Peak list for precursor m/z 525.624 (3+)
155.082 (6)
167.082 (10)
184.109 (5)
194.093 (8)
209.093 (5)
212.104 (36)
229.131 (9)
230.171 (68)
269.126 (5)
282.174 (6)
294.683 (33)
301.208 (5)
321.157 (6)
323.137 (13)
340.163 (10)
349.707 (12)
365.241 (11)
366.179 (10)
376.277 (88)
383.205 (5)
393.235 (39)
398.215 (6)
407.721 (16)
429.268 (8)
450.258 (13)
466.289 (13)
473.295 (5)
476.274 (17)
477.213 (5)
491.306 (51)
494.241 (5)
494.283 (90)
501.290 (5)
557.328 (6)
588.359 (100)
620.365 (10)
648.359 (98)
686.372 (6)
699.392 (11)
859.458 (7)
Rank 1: (+229.16)-YTPGPNQPDK(+229.16)
Certainty: confident, 99%
Competing matches: n/a
Modified residues: a TMT 6/10/11-plex tag on the N-terminus and a TMT 6/10/11-plex tag on K10 | Calculated monoisotopic mass: 1573.8506 Da | Explained intensity: 85% | Species: Drosophila melanogaster | Order not fixed by the main ion series: P3-G4, P5-N6
Matched peaks: 155.082 int(PG); 184.109 int(PN-CO); 212.104 int(PN); 230.171 whole tag; 269.126 int(GPN); 294.683 y3++; 340.163 int(PNQ); 349.707 y4-H2O++; 365.241 a1; 366.179 int(PGPN); 376.277 y1; 393.235 b1; 466.289 a2; 473.295 y2-H2O; 476.274 b2-H2O; 491.306 y2; 494.241 int(PGPNQ); 494.283 b2; 588.359 y3; 620.365 a4; 648.359 b4; 699.392 y4-NH3; 859.458 b6

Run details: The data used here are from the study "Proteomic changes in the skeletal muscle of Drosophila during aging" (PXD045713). The sample was prepared from Drosophila melanogaster. Recorded for this sample: run type: fraction series; strain: w1118; material: thorax (skeletal muscle), male; mixed conditions: age 1 week and 8 weeks; fraction: 15. The digestion used trypsin. The measurements used Orbitrap Fusion as the mass spectrometer and HCD for fragmentation.